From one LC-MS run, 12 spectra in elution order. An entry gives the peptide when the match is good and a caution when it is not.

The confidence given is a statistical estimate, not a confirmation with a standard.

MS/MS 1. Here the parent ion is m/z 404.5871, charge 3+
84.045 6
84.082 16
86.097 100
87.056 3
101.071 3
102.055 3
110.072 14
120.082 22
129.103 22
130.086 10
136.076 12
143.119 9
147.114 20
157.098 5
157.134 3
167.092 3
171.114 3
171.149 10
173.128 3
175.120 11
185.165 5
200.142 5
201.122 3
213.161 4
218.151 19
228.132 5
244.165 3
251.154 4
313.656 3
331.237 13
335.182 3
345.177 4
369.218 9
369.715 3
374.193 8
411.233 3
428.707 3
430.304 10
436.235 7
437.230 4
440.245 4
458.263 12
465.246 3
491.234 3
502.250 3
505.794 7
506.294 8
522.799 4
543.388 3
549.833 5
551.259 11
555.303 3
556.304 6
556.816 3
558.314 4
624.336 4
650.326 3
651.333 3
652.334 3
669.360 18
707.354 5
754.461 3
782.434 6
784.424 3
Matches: {"LSK(me)DPNIVIAK": "70%", "LSKD(me)PNIVIAK": "15%"}
Interpreted peaks (best match):
| m/z | ion |
|---|---|
| 147.11 | y1 |
| 218.15 | y2 |
| 331.24 | y3 |
| 430.30 | y4 |
| 543.39 | y5 |
| 549.83 | y10++ |
| 201.12 | b2 |
| 458.26 | b4 |
| 669.36 | b6 |
| 335.18 | b6++ |
| 782.43 | b7 |
| 129.10 | y1-H2O |
| 130.09 | y1-NH3 |
| 200.14 | y2-H2O |
| 652.33 | b6-NH3 |
| 173.13 | a2 |
| 185.17 | internal IV-CO |
| 213.16 | internal IV |
| 345.18 | internal SK(me)D |
| 84.08 | K-NH3 immonium |
| 86.10 | L/I immonium |
| 87.06 | N immonium |

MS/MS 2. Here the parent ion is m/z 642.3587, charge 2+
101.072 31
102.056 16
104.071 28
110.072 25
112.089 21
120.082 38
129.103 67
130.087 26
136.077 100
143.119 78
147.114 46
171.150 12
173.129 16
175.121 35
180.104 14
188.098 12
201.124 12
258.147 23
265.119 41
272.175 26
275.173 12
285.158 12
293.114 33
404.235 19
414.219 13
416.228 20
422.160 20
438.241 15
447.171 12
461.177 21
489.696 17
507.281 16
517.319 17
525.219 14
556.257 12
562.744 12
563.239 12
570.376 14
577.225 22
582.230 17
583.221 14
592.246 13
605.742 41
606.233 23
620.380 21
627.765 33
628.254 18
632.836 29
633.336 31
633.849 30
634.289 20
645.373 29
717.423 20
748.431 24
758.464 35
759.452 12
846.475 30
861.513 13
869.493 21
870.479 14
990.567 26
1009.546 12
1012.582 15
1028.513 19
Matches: {"LK(me)NSLFEYQK": "85%"}
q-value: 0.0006
Order not shown by the fragments: L1-K2, N3-S4, L5-F6
Interpreted peaks:
| m/z | ion |
|---|---|
| 147.11 | y1 |
| 275.17 | y2 |
| 438.24 | y3 |
| 414.22 | y6++ |
| 1028.51 | y8 |
| 717.42 | b6 |
| 846.48 | b7 |
| 1009.55 | b8 |
| 129.10 | y1-H2O |
| 130.09 | y1-NH3 |
| 258.15 | y2-NH3 |
| 633.85 | prec-NH3++ |
| 101.07 | Q immonium |
| 102.06 | E immonium |
| 120.08 | F immonium |
| 136.08 | Y immonium |

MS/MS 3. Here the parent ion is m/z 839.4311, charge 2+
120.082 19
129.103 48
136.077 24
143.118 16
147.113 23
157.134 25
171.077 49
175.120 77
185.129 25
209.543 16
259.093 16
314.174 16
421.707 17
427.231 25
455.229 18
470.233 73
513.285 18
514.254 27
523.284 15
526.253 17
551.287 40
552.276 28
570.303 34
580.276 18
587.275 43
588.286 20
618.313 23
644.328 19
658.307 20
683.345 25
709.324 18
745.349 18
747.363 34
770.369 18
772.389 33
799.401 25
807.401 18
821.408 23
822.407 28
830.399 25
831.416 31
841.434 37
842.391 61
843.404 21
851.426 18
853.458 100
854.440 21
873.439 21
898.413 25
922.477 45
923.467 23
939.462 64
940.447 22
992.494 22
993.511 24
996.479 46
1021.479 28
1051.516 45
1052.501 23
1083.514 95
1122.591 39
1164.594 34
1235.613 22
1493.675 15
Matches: {"ALEEALEAK(me)EEFER": "85%"}
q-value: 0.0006
Order not shown by the fragments: A1-L2, E11-E13
Interpreted peaks:
| m/z | ion |
|---|---|
| 175.12 | y1 |
| 580.28 | y4 |
| 709.32 | y5 |
| 851.43 | y6 |
| 922.48 | y7 |
| 1051.52 | y8 |
| 526.25 | y8++ |
| 1164.59 | y9 |
| 1235.61 | y10 |
| 618.31 | y10++ |
| 747.36 | y12++ |
| 185.13 | b2 |
| 314.17 | b3 |
| 514.25 | b5 |
| 157.13 | a2 |
| 830.40 | prec-H2O++ |
| 120.08 | F immonium |

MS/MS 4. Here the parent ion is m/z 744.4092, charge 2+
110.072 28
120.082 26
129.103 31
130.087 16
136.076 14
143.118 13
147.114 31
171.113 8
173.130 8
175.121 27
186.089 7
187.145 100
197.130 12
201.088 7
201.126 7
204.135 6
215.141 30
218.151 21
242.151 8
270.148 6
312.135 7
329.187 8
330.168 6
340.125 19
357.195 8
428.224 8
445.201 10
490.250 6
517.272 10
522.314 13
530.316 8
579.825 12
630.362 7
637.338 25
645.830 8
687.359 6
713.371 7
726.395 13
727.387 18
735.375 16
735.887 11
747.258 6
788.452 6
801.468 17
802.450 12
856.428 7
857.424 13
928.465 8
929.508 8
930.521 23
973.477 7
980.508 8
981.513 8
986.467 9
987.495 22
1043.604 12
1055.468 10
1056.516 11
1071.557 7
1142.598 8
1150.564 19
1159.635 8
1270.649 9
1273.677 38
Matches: {"TIDDLEEK(me)LAQAK": "55%", "TIDDLE(me)EKLAQAK": "15%", "TIDDLEE(me)KLAQAK": "15%"}
Interpreted peaks (best match):
| m/z | ion |
|---|---|
| 147.11 | y1 |
| 218.15 | y2 |
| 801.47 | y7 |
| 930.52 | y8 |
| 1043.60 | y9 |
| 522.31 | y9++ |
| 579.83 | y10++ |
| 1273.68 | y11 |
| 637.34 | y11++ |
| 215.14 | b2 |
| 330.17 | b3 |
| 445.20 | b4 |
| 1071.56 | b9 |
| 1142.60 | b10 |
| 1270.65 | b11 |
| 129.10 | y1-H2O |
| 130.09 | y1-NH3 |
| 201.13 | y2-NH3 |
| 329.19 | y3-NH3 |
| 197.13 | b2-H2O |
| 187.15 | a2 |
| 735.89 | prec-NH3++ |

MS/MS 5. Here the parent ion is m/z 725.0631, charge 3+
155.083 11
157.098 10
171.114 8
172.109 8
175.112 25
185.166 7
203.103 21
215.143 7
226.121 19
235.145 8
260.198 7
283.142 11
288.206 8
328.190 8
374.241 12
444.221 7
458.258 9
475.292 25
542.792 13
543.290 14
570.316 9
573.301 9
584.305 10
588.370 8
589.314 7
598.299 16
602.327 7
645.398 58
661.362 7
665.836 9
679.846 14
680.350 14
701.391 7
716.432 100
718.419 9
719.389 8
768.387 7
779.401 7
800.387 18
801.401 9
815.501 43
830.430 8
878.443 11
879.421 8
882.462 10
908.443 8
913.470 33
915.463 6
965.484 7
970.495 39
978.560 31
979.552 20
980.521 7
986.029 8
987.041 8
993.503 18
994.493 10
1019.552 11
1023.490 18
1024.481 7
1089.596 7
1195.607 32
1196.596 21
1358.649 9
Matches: {"TTYEK(me)YLGPQYVAGITNLK": "65%", "TTYE(me)KYLGPQYVAGITNLK": "20%"}
Interpreted peaks (best match):
| m/z | ion |
|---|---|
| 260.20 | y2 |
| 374.24 | y3 |
| 475.29 | y4 |
| 588.37 | y5 |
| 645.40 | y6 |
| 716.43 | y7 |
| 815.50 | y8 |
| 978.56 | y9 |
| 986.03 | y17++ |
| 203.10 | b2 |
| 800.39 | b6 |
| 913.47 | b7 |
| 970.50 | b8 |
| 1195.61 | b10 |
| 598.30 | b10++ |
| 1358.65 | b11 |
| 679.85 | b11++ |
| 458.26 | y4-NH3 |
| 1089.60 | y10-NH3 |
| 719.39 | prec-NH3+++ |
| 155.08 | internal GP |
| 171.11 | internal LG |
| 226.12 | internal PQ |
| 283.14 | internal GPQ |
| 680.35 | b11++ isotope |

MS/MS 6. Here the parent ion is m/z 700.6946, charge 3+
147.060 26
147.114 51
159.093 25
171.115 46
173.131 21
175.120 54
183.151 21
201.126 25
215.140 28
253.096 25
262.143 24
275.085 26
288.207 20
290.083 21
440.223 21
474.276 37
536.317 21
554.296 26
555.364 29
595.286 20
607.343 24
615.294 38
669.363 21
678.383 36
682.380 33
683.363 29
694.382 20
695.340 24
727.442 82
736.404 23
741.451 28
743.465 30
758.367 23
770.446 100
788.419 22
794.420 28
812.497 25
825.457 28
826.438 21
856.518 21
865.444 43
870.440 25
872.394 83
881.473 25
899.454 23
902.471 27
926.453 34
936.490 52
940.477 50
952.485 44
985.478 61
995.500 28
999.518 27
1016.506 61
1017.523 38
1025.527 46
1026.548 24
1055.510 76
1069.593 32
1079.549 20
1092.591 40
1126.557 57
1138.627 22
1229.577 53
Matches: {"(fo)-GATLSHYNIVNNSNILGER": "75%", "GAT(fo)LSHYNIVNNSNILGER": "5%"}
Interpreted peaks (best match):
| m/z | ion |
|---|---|
| 175.12 | y1 |
| 474.28 | y4 |
| 788.42 | y7 |
| 902.47 | y8 |
| 1016.51 | y9 |
| 865.44 | y15++ |
| 595.29 | b6 |
| 872.39 | b8 |
| 985.48 | b9 |
| 870.44 | b16++ |
| 999.52 | y18-NH3++ |

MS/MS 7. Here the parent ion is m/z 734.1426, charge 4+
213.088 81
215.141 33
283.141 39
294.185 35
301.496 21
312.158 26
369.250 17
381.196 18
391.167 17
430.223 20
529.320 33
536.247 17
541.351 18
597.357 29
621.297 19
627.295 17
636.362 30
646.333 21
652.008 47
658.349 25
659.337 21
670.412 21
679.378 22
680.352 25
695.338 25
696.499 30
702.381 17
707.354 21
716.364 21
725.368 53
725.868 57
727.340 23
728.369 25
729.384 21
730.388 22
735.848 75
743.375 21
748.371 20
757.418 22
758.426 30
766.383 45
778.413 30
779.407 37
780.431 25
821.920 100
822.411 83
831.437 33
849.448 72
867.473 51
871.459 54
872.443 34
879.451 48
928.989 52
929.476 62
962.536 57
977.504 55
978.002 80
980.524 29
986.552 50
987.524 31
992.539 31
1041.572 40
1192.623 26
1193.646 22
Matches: no confident match

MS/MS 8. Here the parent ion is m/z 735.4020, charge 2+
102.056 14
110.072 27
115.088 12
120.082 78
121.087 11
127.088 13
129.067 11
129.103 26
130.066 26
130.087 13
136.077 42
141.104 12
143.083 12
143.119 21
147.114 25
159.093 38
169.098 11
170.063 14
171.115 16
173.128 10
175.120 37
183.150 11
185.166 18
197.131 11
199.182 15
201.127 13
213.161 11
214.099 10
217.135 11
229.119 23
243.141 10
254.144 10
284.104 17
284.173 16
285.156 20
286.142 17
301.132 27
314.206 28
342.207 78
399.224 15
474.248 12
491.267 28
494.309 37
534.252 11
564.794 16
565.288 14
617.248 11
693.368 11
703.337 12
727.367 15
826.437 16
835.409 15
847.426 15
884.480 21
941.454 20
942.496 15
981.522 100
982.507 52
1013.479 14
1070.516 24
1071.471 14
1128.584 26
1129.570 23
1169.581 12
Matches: {"(fo)-SLIFPNFEPLHK": "80%", "S(fo)LIFPNFEPLHK": "5%"}
Interpreted peaks (best match):
| m/z | ion |
|---|---|
| 147.11 | y1 |
| 284.17 | y2 |
| 494.31 | y4 |
| 884.48 | y7 |
| 981.52 | y8 |
| 491.27 | y8++ |
| 1128.58 | y9 |
| 564.79 | y9++ |
| 229.12 | b2 |
| 342.21 | b3 |
| 847.43 | b7 |
| 129.10 | y1-H2O |
| 130.09 | y1-NH3 |
| 1169.58 | b10-NH3 |
| 201.13 | a2 |
| 314.21 | a3 |
| 102.06 | E immonium |
| 110.07 | H immonium |
| 120.08 | F immonium |
| 121.09 | F immonium isotope |

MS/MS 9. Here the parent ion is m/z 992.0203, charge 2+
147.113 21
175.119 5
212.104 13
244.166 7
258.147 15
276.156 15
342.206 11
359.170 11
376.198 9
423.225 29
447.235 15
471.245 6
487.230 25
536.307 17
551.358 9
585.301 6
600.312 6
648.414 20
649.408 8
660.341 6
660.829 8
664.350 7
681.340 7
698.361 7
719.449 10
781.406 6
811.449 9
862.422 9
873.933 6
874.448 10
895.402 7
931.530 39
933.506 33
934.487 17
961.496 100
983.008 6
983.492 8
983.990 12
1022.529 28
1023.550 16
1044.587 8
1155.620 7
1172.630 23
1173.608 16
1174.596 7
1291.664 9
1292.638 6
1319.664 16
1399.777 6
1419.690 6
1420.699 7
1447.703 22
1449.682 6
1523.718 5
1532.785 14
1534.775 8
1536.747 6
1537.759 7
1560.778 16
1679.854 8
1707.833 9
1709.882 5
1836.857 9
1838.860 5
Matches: {"(fo)-YVRPGGGFVPNFQLFEK": "80%"}
Interpreted peaks:
| m/z | ion |
|---|---|
| 147.11 | y1 |
| 276.16 | y2 |
| 423.23 | y3 |
| 536.31 | y4 |
| 811.45 | y6 |
| 1022.53 | y8 |
| 447.24 | b3 |
| 862.42 | b8 |
| 961.50 | b9 |
| 1319.66 | b12 |
| 660.34 | b12++ |
| 1447.70 | b13 |
| 1560.78 | b14 |
| 1707.83 | b15 |
| 258.15 | y2-H2O |
| 1291.66 | a12 |
| 983.01 | prec-H2O++ |
| 983.49 | prec-NH3++ |
| 212.10 | internal PN |
| 359.17 | internal PNF |
| 487.23 | internal PNFQ |
| 600.31 | internal PNFQL |
| 983.99 | prec-NH3++ isotope |

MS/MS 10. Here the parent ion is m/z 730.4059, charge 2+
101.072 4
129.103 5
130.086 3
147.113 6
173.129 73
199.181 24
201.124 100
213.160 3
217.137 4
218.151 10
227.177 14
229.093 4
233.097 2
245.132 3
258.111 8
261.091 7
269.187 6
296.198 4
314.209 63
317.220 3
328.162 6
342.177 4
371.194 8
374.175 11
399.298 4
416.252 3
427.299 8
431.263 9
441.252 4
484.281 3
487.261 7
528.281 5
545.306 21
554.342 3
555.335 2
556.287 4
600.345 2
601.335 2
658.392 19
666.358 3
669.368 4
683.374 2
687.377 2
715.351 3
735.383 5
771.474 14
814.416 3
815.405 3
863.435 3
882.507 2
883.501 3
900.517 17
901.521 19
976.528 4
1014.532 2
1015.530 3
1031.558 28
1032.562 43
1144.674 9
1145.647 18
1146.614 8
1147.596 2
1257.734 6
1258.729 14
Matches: {"(fo)-TGALLLQGFIQDR": "25%"}
Interpreted peaks:
| m/z | ion |
|---|---|
| 735.38 | y6 |
| 863.44 | y7 |
| 976.53 | y8 |
| 545.31 | y9++ |
| 258.11 | b3 |
| 371.19 | b4 |
| 484.28 | b5 |
| 101.07 | Q immonium |

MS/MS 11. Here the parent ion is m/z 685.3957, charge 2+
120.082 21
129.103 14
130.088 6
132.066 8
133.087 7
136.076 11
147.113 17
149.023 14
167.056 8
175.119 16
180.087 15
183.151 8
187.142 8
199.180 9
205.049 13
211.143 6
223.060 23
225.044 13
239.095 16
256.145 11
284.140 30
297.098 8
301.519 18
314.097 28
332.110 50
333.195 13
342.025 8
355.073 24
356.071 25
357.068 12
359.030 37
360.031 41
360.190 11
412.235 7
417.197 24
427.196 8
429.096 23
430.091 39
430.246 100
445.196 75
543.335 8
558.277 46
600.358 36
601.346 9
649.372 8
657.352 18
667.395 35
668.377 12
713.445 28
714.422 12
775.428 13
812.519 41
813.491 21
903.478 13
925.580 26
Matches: {"(fo)-TSDLIVLGLPWK": "90%"}
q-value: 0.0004
Order not shown by the fragments: T1-D3
Interpreted peaks:
| m/z | ion |
|---|---|
| 147.11 | y1 |
| 333.20 | y2 |
| 430.25 | y3 |
| 543.34 | y4 |
| 600.36 | y5 |
| 713.45 | y6 |
| 812.52 | y7 |
| 925.58 | y8 |
| 332.11 | b3 |
| 445.20 | b4 |
| 558.28 | b5 |
| 657.35 | b6 |
| 129.10 | y1-H2O |
| 130.09 | y1-NH3 |
| 412.24 | y3-H2O |
| 314.10 | b3-H2O |
| 256.15 | internal PW-CO |
| 284.14 | internal PW |

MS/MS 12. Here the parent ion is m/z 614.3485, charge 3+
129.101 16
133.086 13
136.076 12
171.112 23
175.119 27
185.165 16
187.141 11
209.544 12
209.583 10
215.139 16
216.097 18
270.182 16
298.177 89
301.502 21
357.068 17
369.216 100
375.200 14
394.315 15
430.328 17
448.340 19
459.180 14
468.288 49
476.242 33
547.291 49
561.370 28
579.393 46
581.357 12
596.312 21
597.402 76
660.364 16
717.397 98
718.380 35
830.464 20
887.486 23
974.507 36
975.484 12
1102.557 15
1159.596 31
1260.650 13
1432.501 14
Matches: {"(fo)-GLVAVITGGASGLGLATAER": "70%"}
Interpreted peaks:
| m/z | ion |
|---|---|
| 175.12 | y1 |
| 375.20 | y3 |
| 476.24 | y4 |
| 547.29 | y5 |
| 660.36 | y6 |
| 717.40 | y7 |
| 830.46 | y8 |
| 887.49 | y9 |
| 974.51 | y10 |
| 1159.60 | y13 |
| 1260.65 | y14 |
| 298.18 | b3 |
| 369.22 | b4 |
| 468.29 | b5 |
| 581.36 | b6 |
| 171.11 | a2 |
| 270.18 | a3 |
| 215.14 | internal IT |
| 216.10 | internal TGG |

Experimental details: The sample originates from Homo sapiens. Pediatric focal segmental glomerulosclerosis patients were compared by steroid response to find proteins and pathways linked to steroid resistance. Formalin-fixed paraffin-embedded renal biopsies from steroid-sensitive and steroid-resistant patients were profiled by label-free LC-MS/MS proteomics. Recorded for this sample: material: kidney biopsy, formalin-fixed paraffin-embedded; clinical group: focal segmental glomerulosclerosis (children). Enzymatic digestion was performed using trypsin. Fragment spectra were generated by HCD and measured on Q Exactive HF.